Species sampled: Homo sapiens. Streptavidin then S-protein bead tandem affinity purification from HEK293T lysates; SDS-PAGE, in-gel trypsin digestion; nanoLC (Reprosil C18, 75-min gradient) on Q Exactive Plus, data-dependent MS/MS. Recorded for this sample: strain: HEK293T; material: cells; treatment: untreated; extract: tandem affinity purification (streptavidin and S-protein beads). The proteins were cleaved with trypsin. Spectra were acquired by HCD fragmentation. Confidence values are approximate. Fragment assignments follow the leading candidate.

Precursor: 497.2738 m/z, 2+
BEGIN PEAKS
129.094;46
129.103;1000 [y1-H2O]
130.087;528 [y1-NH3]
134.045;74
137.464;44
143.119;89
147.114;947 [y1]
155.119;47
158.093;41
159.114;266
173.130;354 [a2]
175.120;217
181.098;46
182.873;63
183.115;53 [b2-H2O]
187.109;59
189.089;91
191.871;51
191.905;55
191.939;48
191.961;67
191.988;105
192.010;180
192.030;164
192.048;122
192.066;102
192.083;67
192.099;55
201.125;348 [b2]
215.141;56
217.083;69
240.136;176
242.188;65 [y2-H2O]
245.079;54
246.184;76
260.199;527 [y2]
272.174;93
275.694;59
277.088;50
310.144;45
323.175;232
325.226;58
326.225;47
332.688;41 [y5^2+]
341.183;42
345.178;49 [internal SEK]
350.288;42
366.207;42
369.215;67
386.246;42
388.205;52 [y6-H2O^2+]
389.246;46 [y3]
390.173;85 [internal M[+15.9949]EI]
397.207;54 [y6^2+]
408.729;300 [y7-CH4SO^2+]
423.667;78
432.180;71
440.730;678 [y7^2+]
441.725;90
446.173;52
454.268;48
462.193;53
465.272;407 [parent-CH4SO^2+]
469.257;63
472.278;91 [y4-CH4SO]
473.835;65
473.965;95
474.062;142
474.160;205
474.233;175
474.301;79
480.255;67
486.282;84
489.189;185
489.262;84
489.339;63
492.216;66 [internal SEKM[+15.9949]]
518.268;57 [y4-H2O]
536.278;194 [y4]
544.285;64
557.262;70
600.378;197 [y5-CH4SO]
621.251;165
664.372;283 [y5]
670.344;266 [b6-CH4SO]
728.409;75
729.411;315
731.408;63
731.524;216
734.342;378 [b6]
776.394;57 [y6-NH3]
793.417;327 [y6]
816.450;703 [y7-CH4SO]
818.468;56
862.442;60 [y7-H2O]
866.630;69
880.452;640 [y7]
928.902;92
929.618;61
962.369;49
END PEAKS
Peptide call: ISEKM[+15.9949]EIK [high, 99%]
Elemental formula: C42H76N10O15S
Mass error: +11.9 ppm
Share of listed intensity explained: 58%
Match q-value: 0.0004
Protein match: DNA repair endonuclease XPF (ERCC4, Q92889)
Organism: Homo sapiens
Precursor neutral mass: 992.533 Da